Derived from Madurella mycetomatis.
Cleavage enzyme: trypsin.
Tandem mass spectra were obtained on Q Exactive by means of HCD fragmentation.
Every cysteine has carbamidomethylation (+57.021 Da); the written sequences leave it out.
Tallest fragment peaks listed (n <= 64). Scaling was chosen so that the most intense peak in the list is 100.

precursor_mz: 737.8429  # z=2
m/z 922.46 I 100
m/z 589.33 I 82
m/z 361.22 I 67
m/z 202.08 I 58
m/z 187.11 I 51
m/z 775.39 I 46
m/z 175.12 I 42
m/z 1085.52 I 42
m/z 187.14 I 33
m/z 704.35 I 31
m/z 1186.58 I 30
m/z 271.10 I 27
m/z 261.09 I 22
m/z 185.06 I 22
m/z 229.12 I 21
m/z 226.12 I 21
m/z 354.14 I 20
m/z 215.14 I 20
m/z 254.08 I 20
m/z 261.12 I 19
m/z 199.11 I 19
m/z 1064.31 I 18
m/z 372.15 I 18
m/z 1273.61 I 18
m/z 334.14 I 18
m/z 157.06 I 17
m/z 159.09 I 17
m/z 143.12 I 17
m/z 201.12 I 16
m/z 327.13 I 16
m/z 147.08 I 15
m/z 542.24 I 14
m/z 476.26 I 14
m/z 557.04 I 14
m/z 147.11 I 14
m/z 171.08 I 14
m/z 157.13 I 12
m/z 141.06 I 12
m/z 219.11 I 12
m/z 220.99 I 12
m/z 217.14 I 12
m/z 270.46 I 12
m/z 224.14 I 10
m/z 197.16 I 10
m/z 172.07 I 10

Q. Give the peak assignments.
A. 175.12 y1 +R | 361.22 y3 +VS | 476.26 y4 +D | 589.33 y5 +L | 704.35 y6 +D | 775.39 y7 +A | 922.46 y8 +F | 1085.52 y9 +Y | 1186.58 y10 +T | 1273.61 y11 +S | 202.08 b2 +SN | 185.06 b2-17 | 271.10 b3-18 | 372.15 b4-18 | 261.12 a3 | 187.11 internal VS | 201.12 internal DL-28 | 219.11 internal FA | 229.12 internal DL | 334.14 internal FAD

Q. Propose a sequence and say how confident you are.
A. SNSTYFADLDVSR
ID confidence: 99%